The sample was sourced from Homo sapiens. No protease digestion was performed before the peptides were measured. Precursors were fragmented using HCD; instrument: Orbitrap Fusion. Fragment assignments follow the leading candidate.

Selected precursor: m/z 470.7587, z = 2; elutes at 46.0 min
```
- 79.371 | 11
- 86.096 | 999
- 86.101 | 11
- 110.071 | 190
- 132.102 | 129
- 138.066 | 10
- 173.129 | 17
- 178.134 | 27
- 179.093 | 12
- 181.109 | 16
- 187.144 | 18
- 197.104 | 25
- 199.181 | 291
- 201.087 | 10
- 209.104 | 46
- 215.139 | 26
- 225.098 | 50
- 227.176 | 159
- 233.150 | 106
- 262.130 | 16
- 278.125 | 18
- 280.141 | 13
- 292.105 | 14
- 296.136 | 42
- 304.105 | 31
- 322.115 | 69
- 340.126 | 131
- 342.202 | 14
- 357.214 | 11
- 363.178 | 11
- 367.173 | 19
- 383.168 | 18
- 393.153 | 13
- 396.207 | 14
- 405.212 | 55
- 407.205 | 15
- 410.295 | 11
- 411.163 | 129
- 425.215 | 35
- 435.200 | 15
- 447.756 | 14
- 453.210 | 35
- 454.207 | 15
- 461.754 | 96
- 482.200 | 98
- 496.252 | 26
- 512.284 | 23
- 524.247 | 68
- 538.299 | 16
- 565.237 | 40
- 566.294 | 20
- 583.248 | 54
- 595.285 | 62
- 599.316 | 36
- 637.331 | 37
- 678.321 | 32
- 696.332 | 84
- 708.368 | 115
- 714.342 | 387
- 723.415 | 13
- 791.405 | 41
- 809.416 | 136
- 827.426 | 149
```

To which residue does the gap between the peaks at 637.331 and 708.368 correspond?
The gap equals 71.037 and corresponds to alanine (A), which has a residue mass of 71.037.

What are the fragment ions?
132.102 y1, 233.150 y2, 512.284 y5, 599.316 y6, 714.342 y7, 827.426 y8, 227.176 b2, 342.202 b3, 566.294 b5, 637.331 b6, 708.368 b7, 809.416 b8, 405.212 b8²⁺, 215.139 y2-H2O, 357.214 y4-H2O, 696.332 y7-H2O, 791.405 b8-H2O, 396.207 b8-H2O²⁺, 199.181 a2, 538.299 a5, 461.754 p-H2O²⁺, 181.109 internal HA-CO, 197.104 internal SH-CO, 209.104 internal HA, 225.098 internal SH, 278.125 internal SHA-H2O, 280.141 internal HAA, 296.136 internal SHA, 322.115 internal DSH-H2O, 340.126 internal DSH, 367.173 internal SHAA, 411.163 internal DSHA, 453.210 internal LDSH, 86.096 immonium L/I, 110.071 immonium H

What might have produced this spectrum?
ILDSHAATL
ID confidence: 99%

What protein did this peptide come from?
Acetyl-CoA carboxylase 1 (ACACA, Q13085), residues 944 to 952.